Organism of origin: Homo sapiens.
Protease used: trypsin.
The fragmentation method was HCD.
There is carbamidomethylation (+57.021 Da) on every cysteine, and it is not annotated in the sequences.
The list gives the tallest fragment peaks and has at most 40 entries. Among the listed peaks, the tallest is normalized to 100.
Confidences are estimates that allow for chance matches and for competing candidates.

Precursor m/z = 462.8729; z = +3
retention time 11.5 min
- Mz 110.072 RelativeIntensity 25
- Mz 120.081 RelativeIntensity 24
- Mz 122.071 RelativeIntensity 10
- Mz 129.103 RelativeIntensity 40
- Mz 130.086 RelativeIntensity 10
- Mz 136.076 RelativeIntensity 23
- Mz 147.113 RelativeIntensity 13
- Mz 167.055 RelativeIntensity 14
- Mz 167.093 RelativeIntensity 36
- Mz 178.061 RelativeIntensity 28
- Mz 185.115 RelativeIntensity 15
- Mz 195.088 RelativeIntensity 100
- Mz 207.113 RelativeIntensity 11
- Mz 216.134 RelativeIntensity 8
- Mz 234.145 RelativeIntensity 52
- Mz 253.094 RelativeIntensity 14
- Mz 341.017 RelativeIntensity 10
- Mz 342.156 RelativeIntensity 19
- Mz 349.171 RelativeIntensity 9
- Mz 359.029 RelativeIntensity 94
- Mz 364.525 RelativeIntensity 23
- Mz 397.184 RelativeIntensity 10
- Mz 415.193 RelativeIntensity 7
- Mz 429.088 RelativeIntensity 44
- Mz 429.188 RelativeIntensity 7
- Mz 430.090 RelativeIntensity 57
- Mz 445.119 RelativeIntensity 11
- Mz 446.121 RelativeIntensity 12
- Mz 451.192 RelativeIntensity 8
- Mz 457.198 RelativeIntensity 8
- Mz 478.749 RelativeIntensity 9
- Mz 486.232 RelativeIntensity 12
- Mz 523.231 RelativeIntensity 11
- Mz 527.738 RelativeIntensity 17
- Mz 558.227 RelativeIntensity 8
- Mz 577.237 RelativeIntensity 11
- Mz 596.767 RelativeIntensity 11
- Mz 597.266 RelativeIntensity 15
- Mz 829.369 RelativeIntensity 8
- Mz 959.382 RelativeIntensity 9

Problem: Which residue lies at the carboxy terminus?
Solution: Lysine, K.

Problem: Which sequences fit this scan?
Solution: {"GHFSETNQHDSK": 0.99}

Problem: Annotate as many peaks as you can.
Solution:
y1	147.113
y2	234.145
y3	349.171
y4	486.232
y7++	415.193
y9++	523.231
y10++	596.767
b2	195.088
b3	342.156
b4	429.188
b5	558.227
b8++	451.192
b10++	577.237
y1-H2O	129.103
y1-NH3	130.086
y2-H2O	216.134
y5-NH3	597.266
a2	167.093
p-NH3+++	457.198
internal HD	253.094
H immonium	110.072
F immonium	120.081